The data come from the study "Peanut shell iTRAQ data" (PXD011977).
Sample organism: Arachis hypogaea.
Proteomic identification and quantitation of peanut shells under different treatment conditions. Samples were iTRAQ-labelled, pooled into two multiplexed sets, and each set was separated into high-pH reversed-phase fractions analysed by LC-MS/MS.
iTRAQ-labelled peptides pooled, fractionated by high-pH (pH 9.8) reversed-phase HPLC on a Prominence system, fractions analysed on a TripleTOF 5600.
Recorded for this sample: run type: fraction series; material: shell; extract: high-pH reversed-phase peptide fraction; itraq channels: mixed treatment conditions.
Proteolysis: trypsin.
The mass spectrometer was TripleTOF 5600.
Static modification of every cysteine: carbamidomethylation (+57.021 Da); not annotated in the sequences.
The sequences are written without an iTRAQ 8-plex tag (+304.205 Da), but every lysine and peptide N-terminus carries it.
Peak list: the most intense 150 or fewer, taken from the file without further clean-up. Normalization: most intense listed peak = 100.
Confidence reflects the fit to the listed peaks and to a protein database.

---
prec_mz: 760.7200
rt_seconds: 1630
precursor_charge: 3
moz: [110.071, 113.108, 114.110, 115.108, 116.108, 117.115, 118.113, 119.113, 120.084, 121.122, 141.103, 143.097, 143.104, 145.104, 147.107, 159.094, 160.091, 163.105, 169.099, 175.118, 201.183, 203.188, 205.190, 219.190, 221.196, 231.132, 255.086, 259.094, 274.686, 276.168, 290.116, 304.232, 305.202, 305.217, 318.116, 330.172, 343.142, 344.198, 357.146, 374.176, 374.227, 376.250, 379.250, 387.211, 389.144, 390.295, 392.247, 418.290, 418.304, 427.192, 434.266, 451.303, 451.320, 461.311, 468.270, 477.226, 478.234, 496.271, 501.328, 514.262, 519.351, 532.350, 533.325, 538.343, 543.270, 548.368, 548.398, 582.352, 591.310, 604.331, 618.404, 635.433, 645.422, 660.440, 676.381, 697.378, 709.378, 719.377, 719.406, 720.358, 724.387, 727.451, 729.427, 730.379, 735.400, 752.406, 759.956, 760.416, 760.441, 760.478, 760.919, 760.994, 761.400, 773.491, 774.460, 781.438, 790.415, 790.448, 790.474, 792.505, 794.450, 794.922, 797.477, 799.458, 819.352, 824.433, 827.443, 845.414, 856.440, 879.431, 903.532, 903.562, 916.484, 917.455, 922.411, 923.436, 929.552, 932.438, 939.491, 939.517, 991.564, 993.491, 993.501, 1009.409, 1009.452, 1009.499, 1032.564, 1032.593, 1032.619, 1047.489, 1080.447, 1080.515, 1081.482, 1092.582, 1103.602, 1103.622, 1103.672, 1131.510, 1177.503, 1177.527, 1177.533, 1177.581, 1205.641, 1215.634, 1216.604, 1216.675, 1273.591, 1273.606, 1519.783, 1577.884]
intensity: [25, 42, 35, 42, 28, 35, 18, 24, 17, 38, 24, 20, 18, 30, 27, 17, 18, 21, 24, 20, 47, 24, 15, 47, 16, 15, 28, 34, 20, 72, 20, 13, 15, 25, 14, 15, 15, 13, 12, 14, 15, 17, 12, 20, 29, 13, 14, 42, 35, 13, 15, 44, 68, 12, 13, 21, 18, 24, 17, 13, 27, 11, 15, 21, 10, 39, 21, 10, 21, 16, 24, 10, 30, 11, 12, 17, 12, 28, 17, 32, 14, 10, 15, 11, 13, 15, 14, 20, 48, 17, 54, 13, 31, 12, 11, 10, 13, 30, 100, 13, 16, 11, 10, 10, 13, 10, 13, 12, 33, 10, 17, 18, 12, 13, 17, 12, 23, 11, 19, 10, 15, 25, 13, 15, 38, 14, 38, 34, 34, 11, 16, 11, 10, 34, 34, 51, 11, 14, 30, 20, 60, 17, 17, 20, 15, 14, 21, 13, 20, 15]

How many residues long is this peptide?
It has 19 residues.

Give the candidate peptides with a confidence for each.
LTVGDLEAPASSDELSDTR (confident)

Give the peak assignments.
790.474 b5; 276.168 y2; 1177.533 y11; 1103.622 b8; 113.108 reporter ion; 115.108 reporter ion; 418.290 b1; 121.122 reporter ion; 1009.452 y9; 114.110 reporter ion; 117.115 reporter ion; 1032.593 b7; 720.358 y6; 116.108 reporter ion; 519.351 b2; 119.113 reporter ion; 618.404 b3; 591.310 y5; 175.118 y1; 118.113 reporter ion; 501.328 b2-H2O; 903.532 b6; 922.411 y8; 390.295 a1; 923.436 y18-NH3++

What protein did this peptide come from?
1,3-beta-glucan synthase (Ahy_B09g099481, A0A444XUU4), residues 1161 to 1179.

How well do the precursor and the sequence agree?
Theory gives m/z 760.7218; the error is then -2.4 ppm.